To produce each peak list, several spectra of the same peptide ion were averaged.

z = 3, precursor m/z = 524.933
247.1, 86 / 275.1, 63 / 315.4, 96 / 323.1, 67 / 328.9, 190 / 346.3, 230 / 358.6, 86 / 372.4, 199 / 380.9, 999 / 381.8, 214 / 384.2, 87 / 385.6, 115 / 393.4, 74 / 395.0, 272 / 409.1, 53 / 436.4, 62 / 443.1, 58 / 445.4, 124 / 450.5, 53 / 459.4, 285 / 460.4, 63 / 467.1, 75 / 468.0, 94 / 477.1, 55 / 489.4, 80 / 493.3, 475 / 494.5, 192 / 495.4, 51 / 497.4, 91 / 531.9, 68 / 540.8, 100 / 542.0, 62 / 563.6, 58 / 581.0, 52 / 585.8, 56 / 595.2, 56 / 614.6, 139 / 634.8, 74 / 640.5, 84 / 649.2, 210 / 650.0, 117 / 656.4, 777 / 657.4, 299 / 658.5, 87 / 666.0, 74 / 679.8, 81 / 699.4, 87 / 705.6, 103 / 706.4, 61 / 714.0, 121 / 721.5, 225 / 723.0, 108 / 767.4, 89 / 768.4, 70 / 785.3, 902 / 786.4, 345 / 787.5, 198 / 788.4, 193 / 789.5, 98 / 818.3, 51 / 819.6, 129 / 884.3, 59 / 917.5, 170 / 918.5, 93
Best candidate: YLHQFVEYFAQK [confident]
PTMs: none
Matched intensity: 47%
Bonds covered: 7 of 11
Organism: Schizosaccharomyces pombe
Identified fragments: 275.1 [y2+], 328.9 [y5++], 346.3 [y3+], 393.4 [y6++], 395.0 [b6++], 459.4 [b7++], 493.3 [y4+], 531.9 [b8-H2O++], 540.8 [b8++], 614.6 [b9++], 656.4 [y5+], 657.4 [y5+ isotope], 705.6 [y11++], 714.0 [b11++], 785.3 [y6+], 786.4 [y6+ isotope], 917.5 [b7+], 918.5 [b7+ isotope]

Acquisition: Organism: Schizosaccharomyces pombe. Fragmentation used: CID. MS2 resolution: low (0.5 m/z tolerance).